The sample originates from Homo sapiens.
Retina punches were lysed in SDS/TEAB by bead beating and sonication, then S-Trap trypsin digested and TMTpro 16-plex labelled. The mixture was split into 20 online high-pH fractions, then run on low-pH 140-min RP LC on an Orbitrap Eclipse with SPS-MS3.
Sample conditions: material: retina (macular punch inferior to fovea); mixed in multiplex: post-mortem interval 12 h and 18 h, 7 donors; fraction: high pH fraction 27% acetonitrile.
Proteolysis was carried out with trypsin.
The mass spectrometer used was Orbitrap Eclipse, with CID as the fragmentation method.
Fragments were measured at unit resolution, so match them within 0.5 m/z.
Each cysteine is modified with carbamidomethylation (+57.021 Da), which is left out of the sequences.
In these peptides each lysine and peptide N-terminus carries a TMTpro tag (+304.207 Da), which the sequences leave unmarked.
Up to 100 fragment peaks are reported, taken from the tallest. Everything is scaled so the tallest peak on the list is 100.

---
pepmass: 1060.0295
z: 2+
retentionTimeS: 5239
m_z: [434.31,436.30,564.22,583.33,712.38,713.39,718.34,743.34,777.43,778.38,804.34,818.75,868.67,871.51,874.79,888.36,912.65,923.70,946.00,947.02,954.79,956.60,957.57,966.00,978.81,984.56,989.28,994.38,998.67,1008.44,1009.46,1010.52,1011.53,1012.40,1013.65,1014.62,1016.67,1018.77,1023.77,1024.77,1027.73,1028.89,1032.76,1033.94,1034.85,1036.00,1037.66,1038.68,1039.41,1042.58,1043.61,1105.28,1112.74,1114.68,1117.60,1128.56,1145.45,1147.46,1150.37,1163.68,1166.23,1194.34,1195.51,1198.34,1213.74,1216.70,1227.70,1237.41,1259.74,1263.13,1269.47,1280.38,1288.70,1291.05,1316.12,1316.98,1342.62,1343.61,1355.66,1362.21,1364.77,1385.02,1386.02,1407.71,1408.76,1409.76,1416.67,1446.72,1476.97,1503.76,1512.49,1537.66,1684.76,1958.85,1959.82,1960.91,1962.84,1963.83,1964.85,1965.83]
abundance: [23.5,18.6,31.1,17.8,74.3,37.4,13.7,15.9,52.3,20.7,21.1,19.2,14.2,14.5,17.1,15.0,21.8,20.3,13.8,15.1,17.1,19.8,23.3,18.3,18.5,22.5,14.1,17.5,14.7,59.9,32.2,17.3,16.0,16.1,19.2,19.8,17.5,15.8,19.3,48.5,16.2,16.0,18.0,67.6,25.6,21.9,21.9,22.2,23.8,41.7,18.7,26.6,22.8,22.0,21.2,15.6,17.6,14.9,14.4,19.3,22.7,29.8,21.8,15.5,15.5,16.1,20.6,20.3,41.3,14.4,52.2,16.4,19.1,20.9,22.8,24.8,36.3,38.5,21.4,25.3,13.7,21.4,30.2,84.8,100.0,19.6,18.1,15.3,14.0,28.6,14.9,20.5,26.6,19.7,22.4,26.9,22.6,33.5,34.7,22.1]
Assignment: MFEPFGTIDECTVLR, 90%
Mods: only the fixed ones | Monoisotopic mass: 2118.0450 Da | Share of listed intensity explained: 19% | Bond coverage: 8 of 14 | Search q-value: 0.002 | Protein match: CUGBP Elav-like family member 3 (CELF3, Q5SZQ8) | Precursor neutral mass: 2118.044 Da
Annotation: 436.30 [b1]; 583.33 [b2]; 712.38 [b3]; 713.39 [b3 13C]; 777.43 [y6]; 778.38 [y6 13C]; 956.60 [b5]; 1013.65 [b6]; 1114.68 [b7]; 1163.68 [y10]; 1227.70 [b8]; 1342.62 [b9]; 1343.61 [b9 13C]; 1407.71 [y12]